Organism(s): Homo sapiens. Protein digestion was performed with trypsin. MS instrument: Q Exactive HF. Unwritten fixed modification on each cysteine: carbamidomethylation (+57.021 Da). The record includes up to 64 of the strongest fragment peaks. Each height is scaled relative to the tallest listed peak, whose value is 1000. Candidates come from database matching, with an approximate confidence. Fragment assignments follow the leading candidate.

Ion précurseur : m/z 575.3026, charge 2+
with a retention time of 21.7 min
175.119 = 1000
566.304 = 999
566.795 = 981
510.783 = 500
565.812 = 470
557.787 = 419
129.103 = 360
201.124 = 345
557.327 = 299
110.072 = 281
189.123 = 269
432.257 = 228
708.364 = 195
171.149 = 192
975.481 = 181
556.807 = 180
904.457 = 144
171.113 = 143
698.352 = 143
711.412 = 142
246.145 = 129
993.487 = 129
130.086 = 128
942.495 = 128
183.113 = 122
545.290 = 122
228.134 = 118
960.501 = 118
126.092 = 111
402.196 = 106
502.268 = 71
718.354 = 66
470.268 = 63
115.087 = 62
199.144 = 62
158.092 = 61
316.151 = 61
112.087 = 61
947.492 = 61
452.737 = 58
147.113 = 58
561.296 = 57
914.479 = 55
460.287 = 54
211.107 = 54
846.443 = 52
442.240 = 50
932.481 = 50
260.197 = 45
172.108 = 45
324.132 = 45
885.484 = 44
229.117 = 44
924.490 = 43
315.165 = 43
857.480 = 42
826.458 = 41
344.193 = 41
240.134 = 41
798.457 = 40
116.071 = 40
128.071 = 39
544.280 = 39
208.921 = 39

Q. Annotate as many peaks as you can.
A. 112.09 immonium R-NH3, 158.09 y1-NH3, 175.12 y1, 201.12 a2, 211.11 b2-H2O, 229.12 b2, 432.26 y3, 442.24 b4, 452.74 y7-NH3(2+), 502.27 y8-NH3(2+), 510.78 y8(2+), 544.28 y4-NH3, 561.30 y4, 566.30 parent-H2O(2+), 566.80 parent-NH3(2+), 708.36 y5, 718.35 b6, 846.44 b7, 904.46 y7-NH3, 947.49 a8, 975.48 b8

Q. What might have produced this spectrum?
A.
  EVGRFEKER (99%)

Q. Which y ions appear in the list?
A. y1, y3, y4, y5 and y8.

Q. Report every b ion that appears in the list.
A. b2, b4, b6, b7 and b8.